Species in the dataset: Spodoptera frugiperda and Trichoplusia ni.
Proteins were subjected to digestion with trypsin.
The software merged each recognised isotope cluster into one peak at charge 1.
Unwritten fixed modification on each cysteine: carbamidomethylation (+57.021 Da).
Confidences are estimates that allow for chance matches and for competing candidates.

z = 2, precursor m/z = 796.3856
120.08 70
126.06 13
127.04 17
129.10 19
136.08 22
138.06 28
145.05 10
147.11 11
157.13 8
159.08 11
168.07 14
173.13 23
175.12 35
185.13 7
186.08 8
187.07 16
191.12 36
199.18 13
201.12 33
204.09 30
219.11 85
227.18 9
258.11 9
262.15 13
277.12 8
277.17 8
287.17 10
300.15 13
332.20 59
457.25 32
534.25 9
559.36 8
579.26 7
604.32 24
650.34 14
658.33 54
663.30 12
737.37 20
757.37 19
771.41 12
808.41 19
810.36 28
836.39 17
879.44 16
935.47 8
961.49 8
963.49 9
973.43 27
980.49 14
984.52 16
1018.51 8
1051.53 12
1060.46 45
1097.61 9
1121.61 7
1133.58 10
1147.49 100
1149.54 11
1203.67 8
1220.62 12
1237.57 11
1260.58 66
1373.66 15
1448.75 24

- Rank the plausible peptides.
  AFILSSYFEETER
P(correct): 99%
Close rivals: none close

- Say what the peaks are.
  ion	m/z
y9	1147.49
b2	219.11
imm F	120.08
y10	1260.58
b3	332.20
y8	1060.46
a2	191.12
y1	175.12
internal LS	201.12
y6	810.36
y7	973.43
internal LS-CO	173.13
imm Y	136.08
y11	1373.66
internal IL-CO	199.18
y5	663.30
y4	534.25
internal IL	227.18
internal FE	277.12

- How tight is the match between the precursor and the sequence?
  m/z calculated: 796.3856. Resulting error: 0.0 ppm.